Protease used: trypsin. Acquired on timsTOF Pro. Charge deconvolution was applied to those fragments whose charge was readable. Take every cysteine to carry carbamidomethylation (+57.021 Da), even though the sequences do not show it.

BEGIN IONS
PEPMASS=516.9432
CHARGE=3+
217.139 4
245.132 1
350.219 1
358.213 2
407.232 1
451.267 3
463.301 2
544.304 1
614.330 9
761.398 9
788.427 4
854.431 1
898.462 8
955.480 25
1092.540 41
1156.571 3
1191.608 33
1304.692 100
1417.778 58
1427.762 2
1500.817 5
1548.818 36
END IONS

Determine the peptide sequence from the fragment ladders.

At charge 3+, a precursor m/z of 516.9432 gives a neutral mass of 1547.808 Da.

Reading from the C-terminal end, the y series starts at water plus a proton (19.018):
y 451.267: +432.249 = residues not identified by this step
y 614.330: +163.063 = Y
y 761.398: +147.068 = F
y 898.462: +137.064 = H
y 955.480: +57.018 = G
y 1092.540: +137.060 = H
y 1191.608: +99.068 = V
y 1304.692: +113.084 = L/I
y 1417.778: +113.086 = L/I
Last y ion to MH+: 131.04 = M

b series, reading in from the N-terminus, initial value a proton (1.007):
b2 245.132: +244.125 = a mass that would fit F + P, or L/I + M
b3 358.213: +113.081 = L/I
b 788.427: +430.214 = residues not identified by this step

So far the sequence reads MLLVHGHFY<gap 432.249>, with masses in place of the unread parts. Leu and Ile weigh the same, so both are written L.

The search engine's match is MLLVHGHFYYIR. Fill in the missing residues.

YIR accounts for the 432.249 gap (calc. 432.249).
Peptide mass: 1547.807 Da (calculated).

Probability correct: 99%
Matched peaks: 1304.692 (y10), 1417.778 (y11), 1092.540 (y8), 1548.818 (precursor), 1191.608 (y9), 955.480 (y7), 614.330 (y4), 761.398 (y5), 898.462 (y6), 217.139 (a2), 788.427 (b7), 451.267 (y3), 358.213 (b3), 463.301 (internal-LLVH), 350.219 (internal-LVH), 245.132 (b2)